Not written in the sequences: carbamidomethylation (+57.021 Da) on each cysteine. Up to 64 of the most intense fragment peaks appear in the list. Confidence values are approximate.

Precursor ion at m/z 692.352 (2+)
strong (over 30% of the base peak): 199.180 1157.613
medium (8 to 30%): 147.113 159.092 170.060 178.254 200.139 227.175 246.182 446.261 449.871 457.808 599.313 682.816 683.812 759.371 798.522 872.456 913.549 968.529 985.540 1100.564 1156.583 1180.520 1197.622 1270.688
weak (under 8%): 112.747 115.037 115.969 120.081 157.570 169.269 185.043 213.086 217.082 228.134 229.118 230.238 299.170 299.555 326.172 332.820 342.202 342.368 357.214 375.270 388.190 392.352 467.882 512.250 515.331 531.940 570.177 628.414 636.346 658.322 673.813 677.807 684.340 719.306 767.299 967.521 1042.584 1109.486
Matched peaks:
y2 +NR[Label:13C(6)15N(4)]: 299.170
y5 +EMV: 658.322
y6 +T: 759.371
y7 +L: 872.456
y8 +L: 985.540
y9 +D: 1100.564
y10 +P: 1197.622
y10^2: 599.313
b4: 512.250
y8-18: 967.521
PDL internal: 326.172
DLL internal: 342.202
Imm-W: 159.092
Peptide matches: {"WPDLLTEMVNR[Label:13C(6)15N(4)]": "confident, 99%"}
Mods: a heavy SILAC label on R11; Calculated monoisotopic mass: 1382.6892 Da; Matched intensity: 23%; Bonds covered: 7 of 10; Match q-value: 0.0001; Protein: Exportin-2 (CSE1L, P55060); Residues the ladder does not order: E7-V9, N10-R11

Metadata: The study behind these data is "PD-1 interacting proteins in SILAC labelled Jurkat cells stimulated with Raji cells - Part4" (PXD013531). This sample is of Homo sapiens origin. Sample conditions: strain: Jurkat T cells with heavy-labelled Raji B cells; material: PD-1-OST affinity-purified complexes from cell lysate; extract: Strep-Tactin affinity purification. Protease used: trypsin. The spectra were recorded on Orbitrap Fusion Lumos. Note that fragments of known charge are reported as if singly charged.